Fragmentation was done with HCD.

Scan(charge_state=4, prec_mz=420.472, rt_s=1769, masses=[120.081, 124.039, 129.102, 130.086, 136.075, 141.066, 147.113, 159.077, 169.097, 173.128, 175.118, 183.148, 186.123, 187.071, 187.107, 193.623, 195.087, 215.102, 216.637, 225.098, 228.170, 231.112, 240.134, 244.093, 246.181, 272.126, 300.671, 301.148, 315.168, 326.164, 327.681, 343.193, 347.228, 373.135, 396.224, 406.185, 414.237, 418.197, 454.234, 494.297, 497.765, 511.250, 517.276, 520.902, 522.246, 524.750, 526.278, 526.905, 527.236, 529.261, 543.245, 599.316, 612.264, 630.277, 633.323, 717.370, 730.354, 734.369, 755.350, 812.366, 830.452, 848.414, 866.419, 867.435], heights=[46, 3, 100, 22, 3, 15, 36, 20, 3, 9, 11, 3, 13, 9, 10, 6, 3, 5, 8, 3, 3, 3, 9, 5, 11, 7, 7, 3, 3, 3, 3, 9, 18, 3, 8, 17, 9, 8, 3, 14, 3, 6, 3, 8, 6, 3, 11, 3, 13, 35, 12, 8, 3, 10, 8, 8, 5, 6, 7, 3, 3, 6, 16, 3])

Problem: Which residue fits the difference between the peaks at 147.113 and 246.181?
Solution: Between the peaks lies a gap of 99.068, matching valine (V), for which the residue mass is 99.068.

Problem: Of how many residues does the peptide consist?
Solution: Its length is 15 residues.

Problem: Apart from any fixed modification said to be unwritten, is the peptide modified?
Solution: None to report.

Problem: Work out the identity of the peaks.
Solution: y1 +K 147.11; y2 +V 246.18; y3 +T 347.23; y4 +F 494.30; y7 +DQE 866.42; y8^2 +K 497.77; y9^2 +G 526.28; y11^2 +DV 633.32; b2 +GE 187.07; b3 +K 315.17; b4 +V 414.24; b5 +D 529.26; y1-18 129.10; y1-17 130.09; y2-18 228.17; y6-17 734.37; y7-18 848.41; y9-18^2 517.28; b4-18 396.22; b5-18 511.25; a2 159.08; internal-GK 186.12; internal-VD-28 187.11; internal-VD 215.10; internal-DQ 244.09; internal-DVG 272.13; internal-GKD 301.15; internal-DQE 373.14; immonium F 120.08

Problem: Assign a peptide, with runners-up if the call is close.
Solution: GEKVDVGKDQEFTVK
Reliability: high, 99%

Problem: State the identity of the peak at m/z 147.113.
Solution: m/z 147.113 corresponds to y1, i.e. the last residue (K), charge 1+.

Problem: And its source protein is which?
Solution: Filamin-A (FLNA, P21333), residues 980 to 994.

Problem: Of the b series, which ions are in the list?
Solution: b2, b3, b4 and b5.